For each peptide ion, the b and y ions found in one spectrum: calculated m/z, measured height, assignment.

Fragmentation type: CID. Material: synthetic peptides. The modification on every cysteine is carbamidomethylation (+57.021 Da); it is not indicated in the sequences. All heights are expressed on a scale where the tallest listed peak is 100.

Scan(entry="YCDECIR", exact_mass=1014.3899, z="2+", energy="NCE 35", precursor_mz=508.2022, masses=[692.303,324.101,426.671,577.276,852.334,439.128,448.234,175.119,568.171,288.203,841.286], heights=[100,27,15,12,12,8,8,4,4,3,3], ion=["y5","b2","y6++","y4","y6","b3","y3","y1","b4","y2","b6"])

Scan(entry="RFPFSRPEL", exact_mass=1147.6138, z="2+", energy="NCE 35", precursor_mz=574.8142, masses=[509.267,396.219,845.452,444.746,992.520,358.197,635.330,304.177,548.298,791.431,496.764,423.229,601.330,748.399,514.298,374.703,261.145], heights=[100,72,70,57,52,27,16,15,15,15,12,7,6,6,4,3,1], ion=["b8++","b6++","y7","b7++","y8","y3","b5","b2","b4","b6","y8++","y7++","y5","y6","y4","y6++","y2"])

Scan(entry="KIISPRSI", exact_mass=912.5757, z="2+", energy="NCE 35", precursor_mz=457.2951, masses=[672.404,785.488,559.320,472.288,242.186,355.270,442.302,393.248,391.748,348.232], heights=[100,63,37,10,8,8,7,6,4,2], ion=["y6","y7","y5","y4","b2","b3","b4","y7++","b7++","b6++"])

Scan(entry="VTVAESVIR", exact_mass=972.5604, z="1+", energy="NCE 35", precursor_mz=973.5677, masses=[474.303,773.452,387.271,587.304,674.383,500.271,686.372,288.203,300.192,371.229,603.346,799.456,874.499], heights=[100,10,7,7,6,5,5,4,4,3,3,3,2], ion=["y4","y7","y3","b6","y6","b5","b7","y2","b3","b4","y5","b8","y8"])

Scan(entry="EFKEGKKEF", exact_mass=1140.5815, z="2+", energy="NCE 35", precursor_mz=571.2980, masses=[506.777,488.759,433.243,608.340,737.383,277.118,719.372,423.224,424.237,847.467,865.478,534.256,405.213,295.129,551.319,591.277,166.086,276.163,360.190,976.510,369.195], heights=[100,70,35,30,29,28,27,23,17,17,16,8,6,5,4,4,2,2,2,2,1], ion=["y8++","b8++","y7++","y5","y6","b2","b6","y3","b7++","b7","y7","b4","b3","y2","y4","b5","y1","y4++","b6++","b8","y6++"])

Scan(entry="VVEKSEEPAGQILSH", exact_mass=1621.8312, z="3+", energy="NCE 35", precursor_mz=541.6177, masses=[712.854,411.727,654.357,801.399,485.248,469.277,449.729,356.193,513.759,634.330,690.872,577.788,199.144,725.394,476.248,597.336,762.389,822.447,401.203,327.682,648.333,672.356,243.109,734.388,969.489,328.187,456.282,299.171,584.286,1026.510,1154.569,898.452,951.489], heights=[100,93,43,35,27,21,20,17,15,15,14,13,11,10,9,9,9,8,7,6,6,6,5,5,5,4,4,3,2,2,2,1,1], ion=["y13++","y8++","y6","b7","b9++","y4","b8++","y3","b10++","b12++","b13++","b11++","b2","y7","y9++","y5","y14++","y8","b7++","y6++","y12++","b6","y2","b14++","b9","b3","b4","y5++","y11++","b10","b11","b8","y9"])

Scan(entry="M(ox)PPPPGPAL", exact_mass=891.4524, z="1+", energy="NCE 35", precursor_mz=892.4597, masses=[648.372,551.319,454.266,761.365,745.424,593.275], heights=[100,12,6,3,2,1], ion=["y7","y6","y5","b8","y8","b6"])

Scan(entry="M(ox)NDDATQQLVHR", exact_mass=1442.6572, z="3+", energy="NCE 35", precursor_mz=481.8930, masses=[591.797,648.818,534.283,441.251,411.246,524.330,652.389,312.178,390.727,262.086,175.119,635.280,563.177,326.698,377.113,664.224,920.341,262.669,492.139,792.283], heights=[100,83,79,71,67,42,33,29,29,21,17,17,12,8,8,8,8,4,4,4], ion=["y10++","y11++","y9++","y7++","y3","y4","y5","y2","y6++","b2","y1","b11++","b5","y5++","b3","b6","b8","y4++","b4","b7"])

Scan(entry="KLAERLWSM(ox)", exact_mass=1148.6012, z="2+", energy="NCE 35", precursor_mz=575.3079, masses=[908.429,1021.514,897.531,492.785,253.085,711.451,837.392,984.562,708.350,449.269,439.165,598.367,552.249,242.186,511.260,166.053,442.266,313.223,299.687,356.229,454.718], heights=[100,84,47,38,27,21,18,17,16,15,13,11,10,8,8,7,7,3,1,1,1], ion=["y7","y8","b7","b8++","y2","b6","y6","b8","y5","b7++","y3","b5","y4","b2","y8++","y1","b4","b3","b5++","b6++","y7++"])

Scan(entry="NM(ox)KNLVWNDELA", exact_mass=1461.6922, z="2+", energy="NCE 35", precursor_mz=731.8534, masses=[716.376,687.330,747.331,630.788,902.455,617.308,561.251,846.399,1016.498,358.692,1131.525,504.223,566.266,1201.621,262.086,447.209,674.832,959.483,1073.526,1260.568,332.182,390.181,601.314,451.731], heights=[100,91,55,34,32,23,19,11,11,6,5,4,4,4,3,3,3,3,3,3,2,2,2,1], ion=["b6","b11++","y6","b10++","b7","b5","y5","y7","b8","b6++","b9","b4","b9++","y10","b2","y4","y11++","y8","y9","b10","y3","b3","y10++","b7++"])

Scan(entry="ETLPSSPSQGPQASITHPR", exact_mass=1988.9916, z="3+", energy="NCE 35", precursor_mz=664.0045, masses=[823.916,688.357,731.873,775.390,880.458,510.278,344.182,532.286], heights=[100,25,17,9,6,3,2,2], ion=["y16++","y13++","y14++","y15++","y17++","y4","b3","y10++"])

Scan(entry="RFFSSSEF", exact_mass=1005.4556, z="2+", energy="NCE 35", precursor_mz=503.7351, masses=[841.384,166.086,712.341,421.196,625.309,451.245,538.277,556.225,295.129,382.161,469.193,304.177,703.293], heights=[100,31,13,11,10,6,6,5,4,4,4,3,2], ion=["b7","y1","b6","b7++","b5","b3","b4","y5","y2","y3","y4","b2","y6"])

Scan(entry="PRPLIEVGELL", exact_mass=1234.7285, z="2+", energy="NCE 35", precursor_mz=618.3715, masses=[552.824,496.282,991.557,805.493,577.382,706.425,245.186,254.161,982.582,530.318,431.250,862.515,659.361,464.298,1104.641,403.250,772.445], heights=[100,79,42,26,21,17,11,11,11,8,6,6,5,4,4,3,1], ion=["b10++","b9++","b9","b7","b5","b6","y2","b2","y9","y5","y4","b8","y6","b4","b10","b7++","y7"])

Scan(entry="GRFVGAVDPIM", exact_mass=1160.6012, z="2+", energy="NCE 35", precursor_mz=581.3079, masses=[552.797,506.782,687.394,802.421,475.222,360.195,1012.557,450.240,460.267,517.288,702.349,588.325,361.198,263.142,574.291,899.473,214.130,259.148,645.328,801.417,948.486], heights=[100,77,48,47,38,30,21,19,8,8,7,6,5,4,3,3,1,1,1,1,1], ion=["y10++","b10++","b7","b8","y4","y3","b10","b9++","b4","b5","y7","b6","b3","y2","y5","b9","b2","b5++","y6","y8","y9"])